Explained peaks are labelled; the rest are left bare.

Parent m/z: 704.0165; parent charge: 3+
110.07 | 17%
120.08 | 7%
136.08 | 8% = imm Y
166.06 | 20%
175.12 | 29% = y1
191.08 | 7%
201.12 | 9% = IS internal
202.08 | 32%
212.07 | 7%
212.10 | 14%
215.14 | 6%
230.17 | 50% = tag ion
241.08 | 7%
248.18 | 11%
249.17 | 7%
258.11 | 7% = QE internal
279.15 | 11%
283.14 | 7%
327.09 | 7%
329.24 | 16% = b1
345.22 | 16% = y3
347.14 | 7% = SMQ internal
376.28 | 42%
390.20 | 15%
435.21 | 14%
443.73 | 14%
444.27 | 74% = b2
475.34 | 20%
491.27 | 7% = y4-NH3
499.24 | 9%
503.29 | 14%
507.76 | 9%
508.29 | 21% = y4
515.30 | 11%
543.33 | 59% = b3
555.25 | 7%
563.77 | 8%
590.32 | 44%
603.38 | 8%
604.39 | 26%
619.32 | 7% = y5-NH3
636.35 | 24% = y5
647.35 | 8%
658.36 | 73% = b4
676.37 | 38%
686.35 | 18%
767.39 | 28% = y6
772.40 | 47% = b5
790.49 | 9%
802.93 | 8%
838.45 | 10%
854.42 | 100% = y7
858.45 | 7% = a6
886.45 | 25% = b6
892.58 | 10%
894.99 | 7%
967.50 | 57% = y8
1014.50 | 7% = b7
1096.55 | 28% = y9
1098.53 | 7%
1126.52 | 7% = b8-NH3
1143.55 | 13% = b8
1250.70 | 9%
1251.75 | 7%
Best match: [+229.1629]-VDVDNNQEISMQYGIR
Probability correct: 99%
Modified residues: a TMT 6/10/11-plex tag on the N-terminus | Chemical formula: C86[13C]4H145N24[15N]O31S | Bonds covered: 14 of 15

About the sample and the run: Sampled organism(s): Chryseobacterium sp. P567. Sample details: strain: WX1; material: cells; time: 24 h; medium: doxycycline degradation medium. Peptides were generated by digestion with trypsin. Precursors were fragmented using HCD; instrument: Orbitrap Exploris 480.